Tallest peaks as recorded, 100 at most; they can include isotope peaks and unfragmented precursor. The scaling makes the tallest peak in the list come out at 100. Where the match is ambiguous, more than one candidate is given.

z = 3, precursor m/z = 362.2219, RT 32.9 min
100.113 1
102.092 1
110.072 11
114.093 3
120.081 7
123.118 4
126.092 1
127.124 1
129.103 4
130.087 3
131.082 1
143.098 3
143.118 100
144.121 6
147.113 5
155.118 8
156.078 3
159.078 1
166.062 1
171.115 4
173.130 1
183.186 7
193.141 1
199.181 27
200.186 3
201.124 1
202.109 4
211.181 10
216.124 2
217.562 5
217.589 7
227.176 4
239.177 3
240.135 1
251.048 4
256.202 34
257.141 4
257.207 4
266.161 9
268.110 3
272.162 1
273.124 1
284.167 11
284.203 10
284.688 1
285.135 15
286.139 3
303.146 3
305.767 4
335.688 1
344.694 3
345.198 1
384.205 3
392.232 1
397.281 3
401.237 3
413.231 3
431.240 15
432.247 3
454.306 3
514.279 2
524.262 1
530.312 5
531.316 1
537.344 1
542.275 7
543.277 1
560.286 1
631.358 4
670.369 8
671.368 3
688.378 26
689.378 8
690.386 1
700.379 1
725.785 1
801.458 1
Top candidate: [Carbamidomethyl]-LLIGTVFHK, 65%; else [Carbamidomethyl]-ILIGTVFHK, 20%
Observed mass: 1083.644 Da
Identified fragments, assuming the first:
m/z 147.11: y1
m/z 431.24: y3
m/z 216.12: y3^2
m/z 530.31: y4
m/z 631.36: y5
m/z 688.38: y6
m/z 344.69: y6^2
m/z 801.46: y7
m/z 401.24: y7^2
m/z 171.12: b1
m/z 397.28: b3
m/z 454.31: b4
m/z 129.10: y1-H2O
m/z 130.09: y1-NH3
m/z 266.16: y2-H2O
m/z 413.23: y3-H2O
m/z 257.14: y4-NH3^2
m/z 670.37: y6-H2O
m/z 335.69: y6-H2O^2
m/z 392.23: y7-H2O^2
m/z 537.34: b5-H2O
m/z 143.12: a1
m/z 256.20: a2
m/z 131.08: int GT-CO
m/z 159.08: int GT
m/z 173.13: int TV-CO
m/z 199.18: int LI-CO
m/z 201.12: int TV
m/z 227.18: int LI
m/z 272.16: int IGT
m/z 285.14: int FH
m/z 384.21: int VFH
m/z 110.07: immonium H
m/z 120.08: immonium F
m/z 144.12: a1 isotope
m/z 200.19: int LI-CO isotope
m/z 257.21: a2 isotope
m/z 286.14: int FH isotope
m/z 345.20: y6^2 isotope
m/z 432.25: y3 isotope
m/z 531.32: y4 isotope
m/z 671.37: y6-H2O isotope
m/z 689.38: y6 isotope
m/z 690.39: y6 2nd isotope

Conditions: The sample comes from Homo sapiens. Conditions of this sample: material: HDL from plasma; clinical group: healthy control (potential kidney donor). Proteolysis: trypsin. Data were collected on Q Exactive.